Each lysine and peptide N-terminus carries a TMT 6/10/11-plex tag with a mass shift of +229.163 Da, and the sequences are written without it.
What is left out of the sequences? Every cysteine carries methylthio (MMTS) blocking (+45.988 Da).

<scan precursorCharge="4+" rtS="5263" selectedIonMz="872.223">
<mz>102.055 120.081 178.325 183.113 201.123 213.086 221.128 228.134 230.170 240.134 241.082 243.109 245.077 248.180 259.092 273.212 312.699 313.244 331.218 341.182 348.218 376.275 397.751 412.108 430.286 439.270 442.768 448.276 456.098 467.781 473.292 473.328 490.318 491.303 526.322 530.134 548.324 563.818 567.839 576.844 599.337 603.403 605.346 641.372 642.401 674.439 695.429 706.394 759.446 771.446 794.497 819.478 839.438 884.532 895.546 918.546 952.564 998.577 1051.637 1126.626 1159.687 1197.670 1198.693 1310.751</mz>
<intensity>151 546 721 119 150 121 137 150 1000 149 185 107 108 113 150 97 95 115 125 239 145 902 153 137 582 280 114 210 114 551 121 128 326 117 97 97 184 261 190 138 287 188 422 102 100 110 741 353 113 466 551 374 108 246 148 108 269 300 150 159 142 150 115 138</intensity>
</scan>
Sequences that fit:
* GLIEELNQALETFEQDPAVGAIVLTGGDK, 99%
Elemental formula: C149[13C]8H255N35[15N]2O51 | Theoretical neutral mass: 3484.8707 Da | Neutral mass: 3484.863 Da | Order not shown by the fragments: G1-E4, E11-V19, G20-I22
Ion assignments:
376.275  y1
491.303  y2
548.324  y3
605.346  y4
706.394  y5
819.478  y6
918.546  y7
1159.687  y10
642.401  b4
771.446  b5
884.532  b6
998.577  b7
1126.626  b8
1197.670  b9
1310.751  b10
473.292  y2-H2O
228.134  internal AVG
102.055  immonium E
120.081  immonium F
230.170  cleaved tag

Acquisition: Biological source: Mus musculus. Sample conditions: strain: C57BL/6J; material: quadriceps muscle; extract: TiO2 phosphopeptide enrichment (acetyl-lysine flow-through); sex: female; mixed groups: young, aged, aged + Corylin, pooled reference. Protein cleavage by trypsin. Spectrometer: Orbitrap Fusion Lumos.